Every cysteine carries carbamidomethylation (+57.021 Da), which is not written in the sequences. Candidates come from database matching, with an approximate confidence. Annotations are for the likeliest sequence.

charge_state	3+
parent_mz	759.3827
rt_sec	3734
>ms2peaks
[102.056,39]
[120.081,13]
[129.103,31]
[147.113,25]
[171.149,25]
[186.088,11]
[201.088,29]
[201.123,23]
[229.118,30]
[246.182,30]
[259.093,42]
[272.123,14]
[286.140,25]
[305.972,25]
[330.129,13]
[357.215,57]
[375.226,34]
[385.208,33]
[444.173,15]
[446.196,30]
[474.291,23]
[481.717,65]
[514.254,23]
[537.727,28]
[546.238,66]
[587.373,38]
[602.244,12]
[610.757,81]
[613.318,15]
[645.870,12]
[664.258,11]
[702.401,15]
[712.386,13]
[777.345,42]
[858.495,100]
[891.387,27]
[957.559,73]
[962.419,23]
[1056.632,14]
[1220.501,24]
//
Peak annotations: 147.113: y1, 246.182: y2, 375.226: y3, 474.291: y4, 587.373: y5, 702.401: y6, 858.495: y8, 957.559: y9, 1056.632: y10, 664.258: b6, 777.345: b7, 891.387: b8, 446.196: b8++, 962.419: b9, 481.717: b9++, 546.238: b10++, 1220.501: b11, 610.757: b11++, 129.103: y1-H2O, 357.215: y3-H2O, 537.727: b10-NH3++, 602.244: b11-NH3++, 186.088: internal-NA, 201.088: internal-AE, 201.123: internal-SI, 229.118: internal-EV, 259.093: internal-EE, 272.123: internal-VGD, 286.140: internal-GDL, 330.129: internal-AEE, 385.208: internal-VGDL, 444.173: internal-NAEE, 102.056: imm(E)
Peptide matches:
#1 N(+0.98)GEKM(+15.99)SINAEEVVVGDLVEVK: very likely
Mods: deamidation on N1 and oxidation on M5 | Molecular formula: C96H162N24O37S | Monoisotopic mass: 2275.1253 Da | Error: +0.4 ppm | Explained intensity: 90% | Bonds covered: 14 of 20 | Protein match: Sodium/potassium-transporting ATPase subunit alpha-1 (ATP1A1, P05023) | Residues: 174-194 | Residues whose order the peaks leave open: N1-S6, V14-G15

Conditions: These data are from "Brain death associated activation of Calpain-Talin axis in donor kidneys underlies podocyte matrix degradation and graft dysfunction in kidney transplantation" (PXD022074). This sample is of Homo sapiens origin. The sample: run type: fraction series; material: kidney cortex biopsy, pooled; fraction: gel slice 08. Enzyme used for proteolysis: trypsin. MS used: Q Exactive HF.